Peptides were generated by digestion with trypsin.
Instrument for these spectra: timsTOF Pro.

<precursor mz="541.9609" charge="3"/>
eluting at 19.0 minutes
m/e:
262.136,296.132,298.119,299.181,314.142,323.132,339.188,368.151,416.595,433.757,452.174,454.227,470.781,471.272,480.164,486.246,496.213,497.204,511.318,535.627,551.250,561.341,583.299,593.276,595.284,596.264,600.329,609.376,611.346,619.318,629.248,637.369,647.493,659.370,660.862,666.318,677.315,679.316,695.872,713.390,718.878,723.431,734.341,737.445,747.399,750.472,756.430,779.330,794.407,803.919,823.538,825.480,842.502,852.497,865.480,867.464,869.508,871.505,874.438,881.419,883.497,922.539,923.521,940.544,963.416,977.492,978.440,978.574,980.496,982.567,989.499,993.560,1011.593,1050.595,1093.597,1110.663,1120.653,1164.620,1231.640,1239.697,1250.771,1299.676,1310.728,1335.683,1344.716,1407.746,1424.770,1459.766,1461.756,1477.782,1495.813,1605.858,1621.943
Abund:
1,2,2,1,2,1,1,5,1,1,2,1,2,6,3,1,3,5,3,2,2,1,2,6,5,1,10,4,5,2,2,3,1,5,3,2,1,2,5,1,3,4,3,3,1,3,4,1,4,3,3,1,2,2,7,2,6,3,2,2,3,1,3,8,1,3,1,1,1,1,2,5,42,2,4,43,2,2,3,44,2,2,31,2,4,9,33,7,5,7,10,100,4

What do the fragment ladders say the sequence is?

With a charge of 3+, the precursor at m/z 541.9609 amounts to 1622.861 Da as a neutral molecule.

Reading from the C-terminal end, the y series starts at water plus a proton (19.018):
y2 262.136: +243.118 = maybe D + K, or G + W, or R + S; order not shown
y(n) 600.329: +338.193 = residues not identified by this step
y(n) 756.430: +156.101 = R
y(n) 869.508: +113.078 = L/I
y(n) 940.544: +71.036 = A
y(n) 1011.593: +71.049 = A
y(n) 1110.663: +99.070 = V
y(n) 1239.697: +129.034 = E
y(n) 1310.728: +71.031 = A
y(n) 1424.770: +114.042 = N
y(n) 1495.813: +71.043 = A
Remaining mass between the last y ion and MH+: 128.06 = Q

Series: b; read from: N-terminus; start: a proton (1.007):
b(n) 314.142: +313.135 = residues not identified by this step
b(n) 1477.782: +1163.640 = residues not identified by this step
From the final b ion to the whole peptide (MH+ minus water): 128.08 = K

Across the two ladders, b 1477.782 to the complement of y 262.136: 115.04 = D

These singly charged ions give only part of the sequence: QANAEVAALR[338.193]DK. L stands for leucine or isoleucine, which have the same mass.

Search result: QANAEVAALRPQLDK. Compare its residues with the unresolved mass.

PQL weighs 338.195, for the gap of 338.193.
Total: 1622.874 Da calculated, 1622.861 Da from the precursor.

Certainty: near certain, 99%
Annotated peaks:
262.136 → y2+
296.132 → b3-H2O+
314.142 → b3+
368.151 → b4-NH3+
454.227 → int PQLD
470.781 → y8++
486.246 → y4-NH3+
496.213 → b5-H2O+
497.204 → b5-NH3+
583.299 → y5-NH3+
595.284 → b6-H2O+
596.264 → b6-NH3+
600.329 → y5+
611.346 → y11-H2O++
666.318 → b7-H2O+
756.430 → y6+
852.497 → y7-NH3+
869.508 → y7+
922.539 → y8-H2O+
923.521 → y8-NH3+
940.544 → y8+
993.560 → y9-H2O+
1011.593 → y9+
1110.663 → y10+
1231.640 → b12-H2O+
1239.697 → y11+
1310.728 → y12+
1344.716 → b13-H2O+
1407.746 → y13-NH3+
1424.770 → y13+
1459.766 → b14-H2O+
1477.782 → b14+
1495.813 → y14+